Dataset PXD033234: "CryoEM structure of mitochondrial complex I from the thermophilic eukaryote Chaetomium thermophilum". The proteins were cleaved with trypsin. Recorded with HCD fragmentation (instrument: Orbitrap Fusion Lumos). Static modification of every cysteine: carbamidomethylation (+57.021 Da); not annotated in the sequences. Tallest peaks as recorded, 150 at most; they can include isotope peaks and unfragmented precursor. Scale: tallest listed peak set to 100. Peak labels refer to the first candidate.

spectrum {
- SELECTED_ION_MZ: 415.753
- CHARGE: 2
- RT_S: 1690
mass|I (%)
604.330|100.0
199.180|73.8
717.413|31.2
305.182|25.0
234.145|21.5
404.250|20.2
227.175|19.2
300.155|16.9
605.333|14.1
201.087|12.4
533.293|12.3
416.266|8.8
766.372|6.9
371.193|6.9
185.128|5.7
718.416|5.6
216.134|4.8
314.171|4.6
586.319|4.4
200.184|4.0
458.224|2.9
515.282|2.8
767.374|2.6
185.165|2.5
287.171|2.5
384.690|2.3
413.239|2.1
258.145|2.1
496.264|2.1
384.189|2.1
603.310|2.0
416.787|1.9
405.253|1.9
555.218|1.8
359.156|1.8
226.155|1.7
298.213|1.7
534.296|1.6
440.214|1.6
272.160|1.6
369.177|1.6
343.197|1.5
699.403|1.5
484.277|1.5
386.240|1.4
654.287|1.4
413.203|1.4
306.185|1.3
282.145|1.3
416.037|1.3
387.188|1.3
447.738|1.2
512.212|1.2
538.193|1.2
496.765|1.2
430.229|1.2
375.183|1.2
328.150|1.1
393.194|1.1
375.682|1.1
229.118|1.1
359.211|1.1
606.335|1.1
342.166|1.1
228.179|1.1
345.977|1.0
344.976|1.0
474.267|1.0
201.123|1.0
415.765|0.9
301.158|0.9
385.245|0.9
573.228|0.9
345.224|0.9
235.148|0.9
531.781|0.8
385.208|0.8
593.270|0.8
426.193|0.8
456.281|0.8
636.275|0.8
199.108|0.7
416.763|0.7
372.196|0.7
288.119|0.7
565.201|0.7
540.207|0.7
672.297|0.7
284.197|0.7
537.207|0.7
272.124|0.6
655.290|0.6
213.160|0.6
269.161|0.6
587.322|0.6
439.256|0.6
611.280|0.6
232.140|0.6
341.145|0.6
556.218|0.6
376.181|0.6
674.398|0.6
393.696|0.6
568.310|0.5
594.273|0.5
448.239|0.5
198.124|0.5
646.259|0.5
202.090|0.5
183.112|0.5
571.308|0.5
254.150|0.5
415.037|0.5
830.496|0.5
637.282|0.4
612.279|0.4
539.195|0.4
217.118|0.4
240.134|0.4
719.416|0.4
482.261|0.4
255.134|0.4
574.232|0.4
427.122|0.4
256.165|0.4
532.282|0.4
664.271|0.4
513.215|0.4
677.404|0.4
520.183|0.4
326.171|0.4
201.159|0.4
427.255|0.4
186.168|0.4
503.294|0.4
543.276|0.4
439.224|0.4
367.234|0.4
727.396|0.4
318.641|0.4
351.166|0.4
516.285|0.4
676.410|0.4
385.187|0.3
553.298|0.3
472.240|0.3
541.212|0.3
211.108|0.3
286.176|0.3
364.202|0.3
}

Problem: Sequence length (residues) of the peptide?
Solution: 8 amino acid residues.

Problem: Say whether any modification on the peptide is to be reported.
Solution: None.

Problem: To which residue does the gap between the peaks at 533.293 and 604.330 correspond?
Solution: Gap of 71.037 observed, consistent with residue mass 71.037 for alanine (A).

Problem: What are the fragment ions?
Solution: 234.145 (y2 +SK); 305.182 (y3 +A); 404.250 (y4 +V); 533.293 (y5 +E); 604.330 (y6 +A); 717.413 (y7 +L); 359.211 (y7²⁺); 227.175 (b2 +LL); 298.213 (b3 +A); 427.255 (b4 +E); 216.134 (y2-H2O); 217.118 (y2-NH3); 287.171 (y3-H2O); 386.240 (y4-H2O); 515.282 (y5-H2O); 258.145 (y5-H2O²⁺); 586.319 (y6-H2O); 699.403 (y7-H2O); 199.180 (a2); 830.496 (p); 185.128 (int LA); 201.087 (int AE); 201.123 (int EV-CO); 211.108 (int EV-H2O); 229.118 (int EV); 282.145 (int AEV-H2O); 300.155 (int AEV); 314.171 (int LAE); 371.193 (int AEVA); 387.188 (int EVAS); 413.239 (int LAEV); 200.184 (a2 iso1); 202.090 (int AE iso1); 228.179 (b2 iso1); 235.148 (y2 iso1); 301.158 (int AEV iso1); 306.185 (y3 iso1); 372.196 (int AEVA iso1); 405.253 (y4 iso1); 516.285 (y5-H2O iso1); 534.296 (y5 iso1); 587.322 (y6-H2O iso1); 605.333 (y6 iso1); 606.335 (y6 iso2); 718.416 (y7 iso1); 719.416 (y7 iso2)

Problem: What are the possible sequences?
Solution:
1. LLAEVASK	very strong

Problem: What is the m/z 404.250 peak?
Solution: The peak at m/z 404.250 comes from y4, that is, the last 4 residues (VASK), charge 1+.

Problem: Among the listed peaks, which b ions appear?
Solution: b2, b3 and b4.